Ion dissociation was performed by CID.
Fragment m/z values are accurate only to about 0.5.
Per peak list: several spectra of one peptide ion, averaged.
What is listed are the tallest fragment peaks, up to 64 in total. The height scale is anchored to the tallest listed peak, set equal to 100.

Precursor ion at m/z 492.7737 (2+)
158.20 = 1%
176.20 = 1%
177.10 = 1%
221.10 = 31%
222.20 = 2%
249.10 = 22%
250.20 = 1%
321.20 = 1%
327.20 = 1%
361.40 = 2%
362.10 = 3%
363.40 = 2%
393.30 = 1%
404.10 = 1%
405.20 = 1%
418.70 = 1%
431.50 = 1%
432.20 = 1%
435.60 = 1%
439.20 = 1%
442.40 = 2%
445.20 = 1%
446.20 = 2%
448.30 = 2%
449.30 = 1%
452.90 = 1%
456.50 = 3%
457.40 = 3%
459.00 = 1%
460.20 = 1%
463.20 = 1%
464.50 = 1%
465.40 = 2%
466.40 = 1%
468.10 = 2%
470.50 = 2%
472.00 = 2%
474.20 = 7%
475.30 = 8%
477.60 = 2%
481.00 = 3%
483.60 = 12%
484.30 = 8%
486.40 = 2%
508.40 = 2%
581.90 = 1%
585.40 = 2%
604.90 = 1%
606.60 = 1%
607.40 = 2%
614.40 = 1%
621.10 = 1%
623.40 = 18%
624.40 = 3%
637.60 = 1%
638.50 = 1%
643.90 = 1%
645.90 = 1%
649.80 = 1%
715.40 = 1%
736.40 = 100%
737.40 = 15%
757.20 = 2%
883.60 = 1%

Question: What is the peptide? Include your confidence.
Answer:
1. TFIDFTIK (0.98)

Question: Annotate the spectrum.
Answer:
508.40: y4
623.40: y5
736.40: y6
249.10: b2
362.10: b3
221.10: a2
483.60: p-H2O^2+
737.40: y6 isotope

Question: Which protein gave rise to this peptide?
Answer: DNA-directed RNA polymerase III subunit rpc31 (rpc31, Q8WZJ8), residues 139 to 146.

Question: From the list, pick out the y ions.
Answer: y4, y5 and y6.

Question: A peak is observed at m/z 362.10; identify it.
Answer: It is b3 at m/z 362.10: the first 3 residues (TFI), charge 1+.

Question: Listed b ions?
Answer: b2 and b3.